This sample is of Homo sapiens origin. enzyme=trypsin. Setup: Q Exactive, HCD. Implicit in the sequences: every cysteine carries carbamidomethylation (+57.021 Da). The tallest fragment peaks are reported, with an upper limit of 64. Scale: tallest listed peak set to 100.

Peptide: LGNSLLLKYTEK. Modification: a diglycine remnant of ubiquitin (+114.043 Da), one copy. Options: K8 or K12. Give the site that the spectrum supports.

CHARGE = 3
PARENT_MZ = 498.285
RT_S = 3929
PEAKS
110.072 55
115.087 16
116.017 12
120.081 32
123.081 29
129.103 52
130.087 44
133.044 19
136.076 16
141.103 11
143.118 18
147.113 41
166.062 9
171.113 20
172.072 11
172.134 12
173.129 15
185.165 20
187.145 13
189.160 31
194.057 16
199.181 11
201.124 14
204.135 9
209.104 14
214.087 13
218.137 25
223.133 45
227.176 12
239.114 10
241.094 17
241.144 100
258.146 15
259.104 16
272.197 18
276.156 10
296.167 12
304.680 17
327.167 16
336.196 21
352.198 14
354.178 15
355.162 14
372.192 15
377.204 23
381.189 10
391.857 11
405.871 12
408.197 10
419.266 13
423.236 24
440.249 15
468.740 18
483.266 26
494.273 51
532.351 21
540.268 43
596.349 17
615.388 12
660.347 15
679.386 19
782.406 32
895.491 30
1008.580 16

When tested against y1 at 147.113, y3 at 377.204 and y4 at 540.268, the placement at K8 holds and the placement at K12 does not. The modification is placed on K8, which gives LGNSLLLK[GG]YTEK.

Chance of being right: 99%
Explained peaks: 129.103 y1-H2O, 130.087 y1-NH3, 136.076 immonium Y, 143.118 a2, 147.113 y1, 171.113 b2, 241.094 GNS-H2O internal, 258.146 y2-H2O, 259.104 GNS internal, 276.156 y2, 354.178 b4-H2O, 355.162 b4-NH3, 372.192 b4, 377.204 y3, 540.268 y4, 782.406 y5, 895.491 y6, 1008.580 y7